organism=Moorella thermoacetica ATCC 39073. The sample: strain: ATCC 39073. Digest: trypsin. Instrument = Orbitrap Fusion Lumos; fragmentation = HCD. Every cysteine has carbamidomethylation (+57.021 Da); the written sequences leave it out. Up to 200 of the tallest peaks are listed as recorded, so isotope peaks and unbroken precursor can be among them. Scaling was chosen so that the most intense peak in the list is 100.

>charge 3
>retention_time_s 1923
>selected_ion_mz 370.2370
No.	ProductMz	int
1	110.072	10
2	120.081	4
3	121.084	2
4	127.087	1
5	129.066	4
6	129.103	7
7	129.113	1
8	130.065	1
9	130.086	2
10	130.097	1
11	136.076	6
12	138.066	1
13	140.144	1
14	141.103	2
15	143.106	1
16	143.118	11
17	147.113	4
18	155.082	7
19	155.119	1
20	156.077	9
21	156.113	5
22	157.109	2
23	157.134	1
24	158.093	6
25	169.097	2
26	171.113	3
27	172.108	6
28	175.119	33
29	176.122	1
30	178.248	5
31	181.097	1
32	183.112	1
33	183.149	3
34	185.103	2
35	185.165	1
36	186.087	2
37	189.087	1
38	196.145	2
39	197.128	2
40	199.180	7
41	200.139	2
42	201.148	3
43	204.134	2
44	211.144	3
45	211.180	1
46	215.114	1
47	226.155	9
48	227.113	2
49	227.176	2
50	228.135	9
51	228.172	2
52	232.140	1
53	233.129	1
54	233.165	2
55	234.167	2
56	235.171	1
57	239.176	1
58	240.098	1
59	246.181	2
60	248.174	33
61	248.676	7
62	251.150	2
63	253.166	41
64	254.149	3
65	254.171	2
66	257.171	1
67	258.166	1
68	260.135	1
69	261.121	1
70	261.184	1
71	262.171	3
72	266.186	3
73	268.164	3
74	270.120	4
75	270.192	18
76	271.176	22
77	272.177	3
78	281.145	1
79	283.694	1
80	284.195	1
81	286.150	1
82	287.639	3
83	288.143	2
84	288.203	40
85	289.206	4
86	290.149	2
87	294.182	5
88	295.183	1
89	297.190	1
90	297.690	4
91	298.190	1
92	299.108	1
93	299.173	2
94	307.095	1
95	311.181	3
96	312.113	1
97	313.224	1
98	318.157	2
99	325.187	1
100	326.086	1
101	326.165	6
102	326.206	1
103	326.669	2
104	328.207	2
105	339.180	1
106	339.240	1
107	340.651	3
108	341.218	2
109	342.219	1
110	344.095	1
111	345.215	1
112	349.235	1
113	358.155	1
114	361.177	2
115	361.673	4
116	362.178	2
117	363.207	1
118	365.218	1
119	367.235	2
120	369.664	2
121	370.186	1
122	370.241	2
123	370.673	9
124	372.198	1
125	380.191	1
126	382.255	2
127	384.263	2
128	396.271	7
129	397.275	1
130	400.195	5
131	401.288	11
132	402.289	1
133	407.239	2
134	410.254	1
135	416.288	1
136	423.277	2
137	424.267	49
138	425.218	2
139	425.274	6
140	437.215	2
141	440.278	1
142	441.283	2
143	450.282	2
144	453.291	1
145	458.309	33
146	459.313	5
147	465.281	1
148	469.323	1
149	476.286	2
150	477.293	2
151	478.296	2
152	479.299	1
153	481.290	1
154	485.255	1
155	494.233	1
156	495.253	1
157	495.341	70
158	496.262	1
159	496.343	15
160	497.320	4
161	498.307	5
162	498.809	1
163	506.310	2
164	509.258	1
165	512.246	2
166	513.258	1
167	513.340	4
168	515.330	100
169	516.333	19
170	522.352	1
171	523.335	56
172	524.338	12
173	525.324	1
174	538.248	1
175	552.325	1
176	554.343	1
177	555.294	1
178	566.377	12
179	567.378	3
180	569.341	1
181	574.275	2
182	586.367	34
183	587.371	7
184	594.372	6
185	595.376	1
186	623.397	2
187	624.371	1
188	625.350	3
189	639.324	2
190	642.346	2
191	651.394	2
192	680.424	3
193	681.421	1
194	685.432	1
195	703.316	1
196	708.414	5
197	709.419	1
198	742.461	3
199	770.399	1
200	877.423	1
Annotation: b2-NH3 2+ (127.087), internal-AG (129.066), Imm-R (129.113), internal-VA-CO (143.118), internal-PG (155.082), y1-H2O (157.109), y1-NH3 (158.093), internal-VA (171.113), y1 (175.119), y1 M+1 (176.122), internal-AGG (186.087), internal-IL-CO (199.180), y3 2+ (201.148), internal-IL (227.176), internal-GVA (228.135), b2-NH3 (253.166), internal-PGV (254.149), b2-NH3 M+1 (254.171), y5 2+ (258.166), b5 2+ (262.171), b2 (270.192), y2-NH3 (271.176), y2-NH3 M+1 (272.177), internal-GIL (284.195), y2 (288.203), y2 M+1 (289.206), b6 2+ (297.690), b6 2+ M+1 (298.190), internal-AGGI (299.173), internal-RPG (311.181), internal-PGVA (325.187), internal-GGIL (341.218), internal-GGIL M+1 (342.219), b3-H2O (349.235), y3-NH3 (384.263), a4 (396.271), a4 M+1 (397.275), y3 (401.288), y3 M+1 (402.289), b4-NH3 (407.239), internal-RPGV (410.254), b4 (424.267), b4 M+1 (425.274), y4-NH3 (441.283), y4 (458.309), y4 M+1 (459.313), a5 (495.341), a5 M+1 (496.343), y10 2+ (498.307), y10 2+ M+1 (498.809), b5-NH3 (506.310), y5 (515.330), y5 M+1 (516.333), b5 (523.335), b5 M+1 (524.338), a6 (566.377), a6 M+1 (567.378), y6-NH3 (569.341), y6 (586.367), y6 M+1 (587.371), b6 (594.372), b6 M+1 (595.376), a7 (623.397), b7 (651.394), a8 (680.424), a8 M+1 (681.421), y7 (685.432), b8 (708.414), b8 M+1 (709.419), y8 (742.461)
Ranked matches:
  LRPGVAGGILR: 0.99
Mass error: +1.4 ppm
Intensity explained: 71%
Bond coverage: 10 of 10
Observed mass: 1107.689 Da
Order not fixed by the main ion series: none